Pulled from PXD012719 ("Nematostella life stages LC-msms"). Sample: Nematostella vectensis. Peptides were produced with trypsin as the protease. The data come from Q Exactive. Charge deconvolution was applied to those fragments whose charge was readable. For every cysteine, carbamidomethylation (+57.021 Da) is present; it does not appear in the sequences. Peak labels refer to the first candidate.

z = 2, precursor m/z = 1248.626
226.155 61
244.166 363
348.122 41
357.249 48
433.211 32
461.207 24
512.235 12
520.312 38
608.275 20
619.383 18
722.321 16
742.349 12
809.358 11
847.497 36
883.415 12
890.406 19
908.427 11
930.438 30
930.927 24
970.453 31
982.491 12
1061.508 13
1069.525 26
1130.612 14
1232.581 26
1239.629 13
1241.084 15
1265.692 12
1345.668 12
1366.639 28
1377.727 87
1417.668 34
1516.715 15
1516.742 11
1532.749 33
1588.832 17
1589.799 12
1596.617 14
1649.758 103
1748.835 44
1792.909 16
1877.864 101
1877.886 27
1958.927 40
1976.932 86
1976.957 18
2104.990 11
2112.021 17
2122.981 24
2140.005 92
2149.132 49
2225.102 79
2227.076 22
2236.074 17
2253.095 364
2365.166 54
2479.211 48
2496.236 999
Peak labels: 244.17 = y2 | 357.25 = y3 | 520.31 = y4 | 619.38 = y5 | 847.50 = y7 | 1130.61 = y10 | 1588.83 = y14 | 2149.13 = y19 | 348.12 = b3 | 461.21 = b4 | 608.28 = b5 | 722.32 = b6 | 809.36 = b7 | 908.43 = b8 | 1366.64 = b12 | 1649.76 = b15 | 1748.84 = b16 | 1877.86 = b17 | 1976.93 = b18 | 2140.01 = b19 | 2253.10 = b20 | 226.16 = y2-H2O | 890.41 = b8-H2O | 1516.72 = b14-H2O | 930.44 = b17-H2O(2+) | 930.93 = b17-NH3(2+) | 1958.93 = b18-H2O | 2122.98 = b19-NH3 | 1061.51 = b19-H2O(2+) | 2236.07 = b20-NH3 | 433.21 = a4 | 2112.02 = a19 | 2225.10 = a20 | 1239.63 = precursor-H2O(2+) | 2496.24 = precursor | 512.24 = int(PADVE)
Best hit: MTDIFNSVSSQRPADVEVYIPK
Certainty: 99%
Mods: none
Calculated monoisotopic mass: 2495.2366 Da
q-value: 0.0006
From protein: Serpin domain-containing protein (NEMVEDRAFT_v1g122048, A7SKW7)
Taxon: Nematostella vectensis
Precursor neutral mass: 2495.237 Da
Order taken from the database: M1-D3, S9-R12, P13-D15, P21-K22